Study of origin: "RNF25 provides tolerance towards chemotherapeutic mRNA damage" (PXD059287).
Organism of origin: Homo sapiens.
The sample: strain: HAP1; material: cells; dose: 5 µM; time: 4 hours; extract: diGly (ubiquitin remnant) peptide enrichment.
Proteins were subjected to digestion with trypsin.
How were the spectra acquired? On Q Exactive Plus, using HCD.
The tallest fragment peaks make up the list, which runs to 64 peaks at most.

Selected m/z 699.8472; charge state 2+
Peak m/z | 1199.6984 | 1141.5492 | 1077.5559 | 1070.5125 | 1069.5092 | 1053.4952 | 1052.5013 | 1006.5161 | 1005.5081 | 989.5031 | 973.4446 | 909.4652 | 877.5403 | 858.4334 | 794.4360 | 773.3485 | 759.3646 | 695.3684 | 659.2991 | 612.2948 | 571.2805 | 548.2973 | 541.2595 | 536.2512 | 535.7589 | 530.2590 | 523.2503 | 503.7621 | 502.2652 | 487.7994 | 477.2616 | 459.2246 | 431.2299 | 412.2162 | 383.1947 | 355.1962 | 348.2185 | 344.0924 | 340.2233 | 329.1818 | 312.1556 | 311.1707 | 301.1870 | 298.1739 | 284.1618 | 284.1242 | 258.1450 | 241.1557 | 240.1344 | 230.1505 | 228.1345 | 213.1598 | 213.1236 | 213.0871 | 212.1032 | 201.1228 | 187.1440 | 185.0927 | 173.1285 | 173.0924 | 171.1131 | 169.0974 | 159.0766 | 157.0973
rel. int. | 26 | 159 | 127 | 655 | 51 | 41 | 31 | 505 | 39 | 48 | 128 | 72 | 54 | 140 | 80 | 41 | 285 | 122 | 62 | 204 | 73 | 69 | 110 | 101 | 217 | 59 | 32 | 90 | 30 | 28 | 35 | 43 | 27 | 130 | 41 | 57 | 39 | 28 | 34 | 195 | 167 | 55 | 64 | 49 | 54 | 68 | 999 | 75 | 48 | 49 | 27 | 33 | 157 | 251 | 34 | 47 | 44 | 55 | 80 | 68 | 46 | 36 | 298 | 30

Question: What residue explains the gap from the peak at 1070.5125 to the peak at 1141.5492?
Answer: That is a gap of 71.0367, so it matches alanine (A) (residue mass 71.0371).

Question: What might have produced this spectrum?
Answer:
1) TGVAPDVFAENM(+15.99)K(+4.03), probability 0.99

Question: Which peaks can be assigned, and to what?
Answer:
mz,ion
258.15,b3
1070.51,y9
1006.52,y9-CH4SO
159.08,b2
759.36,y6
213.09,internal PD
535.76,y9++
612.29,y5
329.18,b4
312.16,internal PDV
1141.55,y10
858.43,b9
412.22,y3
1077.56,y10-CH4SO
695.37,y6-CH4SO
541.26,b6
503.76,y9-CH4SO++
794.44,y7-CH4SO
571.28,y10++
909.47,y8-CH4SO
548.30,y5-CH4SO
284.12,internal APD
301.19,a4
659.30,internal PDVFAE
530.26,internal PDVFA
185.09,internal PD-CO
311.17,b4-H2O
230.15,a3
298.17,y2
240.13,b3-H2O
171.11,internal VA
459.22,internal PDVF
1053.50,y9-NH3
383.19,internal VAPD
348.22,y3-CH4SO
169.10,internal AP
477.26,y4-CH4SO
523.25,b6-H2O
1052.50,y9-H2O
157.10,internal GV
228.13,internal GVA